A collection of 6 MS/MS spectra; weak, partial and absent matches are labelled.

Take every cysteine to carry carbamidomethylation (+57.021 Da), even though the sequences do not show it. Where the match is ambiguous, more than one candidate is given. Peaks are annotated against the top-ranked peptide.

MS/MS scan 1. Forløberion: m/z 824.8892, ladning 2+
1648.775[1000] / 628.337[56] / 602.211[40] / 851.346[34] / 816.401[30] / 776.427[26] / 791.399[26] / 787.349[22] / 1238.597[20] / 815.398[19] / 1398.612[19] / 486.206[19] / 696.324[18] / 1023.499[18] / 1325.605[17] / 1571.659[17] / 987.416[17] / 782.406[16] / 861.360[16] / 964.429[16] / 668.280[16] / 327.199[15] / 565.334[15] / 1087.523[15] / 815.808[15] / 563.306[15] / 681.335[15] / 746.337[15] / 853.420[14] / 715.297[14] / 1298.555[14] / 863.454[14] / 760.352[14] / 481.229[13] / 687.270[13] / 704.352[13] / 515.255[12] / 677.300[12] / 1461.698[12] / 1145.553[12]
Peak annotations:
563.306: y5
776.427: y7 +NV
863.454: y8 +S
602.211: b5
715.297: b6 +L
987.416: b9 +ASN
1145.553: y11-NH3
1298.555: b12-H2O
1398.612: b13-NH3
1648.775: parent
Peptide call: M[+15.9949]EID[-18.0106]DLASNVETVSK (confidence 0.15) or M[+15.9949]EIDD[-18.0106]LASNVETVSK (confidence 0.15) or M[+15.9949]E[-18.0106]IDDLASNVETVSK (confidence 0.10)
The fragments leave the site open.

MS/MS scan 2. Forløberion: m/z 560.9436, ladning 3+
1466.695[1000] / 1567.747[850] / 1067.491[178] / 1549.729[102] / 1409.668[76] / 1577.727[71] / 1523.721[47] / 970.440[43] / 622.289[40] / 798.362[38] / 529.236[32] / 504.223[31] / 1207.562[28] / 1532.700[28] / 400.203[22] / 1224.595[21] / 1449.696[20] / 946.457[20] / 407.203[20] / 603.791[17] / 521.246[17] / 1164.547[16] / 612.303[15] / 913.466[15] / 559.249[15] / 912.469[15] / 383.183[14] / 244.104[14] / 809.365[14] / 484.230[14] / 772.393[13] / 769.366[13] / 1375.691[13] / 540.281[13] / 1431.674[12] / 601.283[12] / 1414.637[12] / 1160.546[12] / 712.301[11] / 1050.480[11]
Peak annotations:
407.203: y3 +TMR
521.246: y4 +N
622.289: y5 +T
769.366: y6 +F
970.440: y9 +GSG
1067.491: y10 +P
612.303: y11^2+ +R
1409.668: y12 +W
1466.695: y13 +G
1567.747: y14 +T
912.469: b9
1375.691: b13
504.223: y4-NH3
809.365: y7-NH3
1050.480: y10-NH3
603.791: y11-NH3^2+
1449.696: y13-NH3
1549.729: y14-H2O
913.466: b9 iso1
Peptide call: LTGWRPGSGFTNTMR (confidence 0.99)
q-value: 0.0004
Species: Mus musculus
Termini: one end was not made by the enzyme

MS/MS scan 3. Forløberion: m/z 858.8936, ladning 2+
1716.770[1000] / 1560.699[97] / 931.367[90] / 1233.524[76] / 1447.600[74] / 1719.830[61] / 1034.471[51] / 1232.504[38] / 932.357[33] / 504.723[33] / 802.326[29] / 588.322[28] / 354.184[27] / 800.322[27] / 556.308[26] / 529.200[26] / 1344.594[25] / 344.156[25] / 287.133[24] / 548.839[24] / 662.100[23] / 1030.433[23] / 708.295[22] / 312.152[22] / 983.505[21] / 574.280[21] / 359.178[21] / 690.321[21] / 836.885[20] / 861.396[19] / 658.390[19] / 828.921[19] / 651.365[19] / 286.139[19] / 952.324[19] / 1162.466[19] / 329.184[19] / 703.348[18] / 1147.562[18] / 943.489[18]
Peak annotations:
800.322: y7
931.367: y8 +M
1030.433: y9 +V
1232.504: y11 +AM
1447.600: y13 +SQ
1560.699: y14 +L
556.308: b6
1716.770: parent
Peptide call: GVLSQAMVMCASSPEK with a sodium ion in place of a proton (+21.982 Da); the site is not settled (confidence 0.40)

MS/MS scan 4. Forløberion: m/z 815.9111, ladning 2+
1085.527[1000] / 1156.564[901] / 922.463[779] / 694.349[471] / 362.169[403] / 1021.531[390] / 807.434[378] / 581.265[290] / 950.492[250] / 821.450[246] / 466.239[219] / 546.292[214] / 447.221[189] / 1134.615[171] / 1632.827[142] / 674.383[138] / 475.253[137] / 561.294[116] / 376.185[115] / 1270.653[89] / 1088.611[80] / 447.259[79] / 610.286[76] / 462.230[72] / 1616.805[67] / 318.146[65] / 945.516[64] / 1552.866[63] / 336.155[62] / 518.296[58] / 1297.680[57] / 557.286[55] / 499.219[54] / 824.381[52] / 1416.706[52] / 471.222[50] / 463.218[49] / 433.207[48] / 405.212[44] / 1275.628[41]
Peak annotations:
466.239: y3 +QYR
581.265: y4 +D
694.349: y5 +L
807.434: y6 +I
922.463: y7 +D
1085.527: y8 +Y
1156.564: y9 +A
1416.706: y11 +FL
362.169: b3 +VDF
475.253: b4 +L
546.292: b5 +A
824.381: b7 +YD
1275.628: b11-H2O
447.259: a4
518.296: a5
376.185: int DFL
447.221: int DFLA
463.218: int LAYD
Peptide call: VDFLAYDILDQYR (confidence 0.99)
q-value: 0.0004
Termini: one end was not made by the enzyme

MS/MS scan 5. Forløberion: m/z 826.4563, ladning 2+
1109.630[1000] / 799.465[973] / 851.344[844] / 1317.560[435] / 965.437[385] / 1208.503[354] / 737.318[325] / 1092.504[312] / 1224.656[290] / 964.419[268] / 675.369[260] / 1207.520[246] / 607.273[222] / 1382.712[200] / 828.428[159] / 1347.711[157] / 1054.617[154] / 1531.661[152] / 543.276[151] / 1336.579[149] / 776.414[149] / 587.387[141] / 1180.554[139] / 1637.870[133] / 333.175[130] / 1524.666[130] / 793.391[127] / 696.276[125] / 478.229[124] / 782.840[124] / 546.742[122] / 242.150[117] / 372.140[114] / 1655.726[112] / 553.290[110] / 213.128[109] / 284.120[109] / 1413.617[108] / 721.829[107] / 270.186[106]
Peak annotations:
587.387: y5
799.465: y7 +PN[+0.9840]
1109.630: y10 +PNV
1224.656: y11 +D
543.276: b6
Peptide call: VAVSADPNVPN[+0.9840]VIVTR (confidence 0.90)
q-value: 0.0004
Species: Mus musculus

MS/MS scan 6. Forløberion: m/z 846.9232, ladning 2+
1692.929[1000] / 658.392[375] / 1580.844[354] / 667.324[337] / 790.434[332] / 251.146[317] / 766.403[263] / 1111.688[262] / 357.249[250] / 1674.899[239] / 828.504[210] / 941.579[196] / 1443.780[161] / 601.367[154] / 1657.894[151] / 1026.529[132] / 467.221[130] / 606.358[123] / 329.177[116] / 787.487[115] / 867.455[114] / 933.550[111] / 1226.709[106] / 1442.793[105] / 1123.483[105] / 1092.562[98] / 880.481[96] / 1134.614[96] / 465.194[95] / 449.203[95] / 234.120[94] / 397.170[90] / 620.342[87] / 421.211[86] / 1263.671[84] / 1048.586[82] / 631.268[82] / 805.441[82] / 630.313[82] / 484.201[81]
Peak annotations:
667.324: y5
766.403: y6 +V
465.194: b4
1026.529: b9
Peptide call: FSTETTFLVDKYEI (confidence 0.60)

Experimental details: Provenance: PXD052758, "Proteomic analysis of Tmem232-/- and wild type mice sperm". The sample material stems from Mus musculus. Proteins were cut into peptides with trypsin. Instrument: timsTOF Pro. Note that fragments of known charge are reported as if singly charged.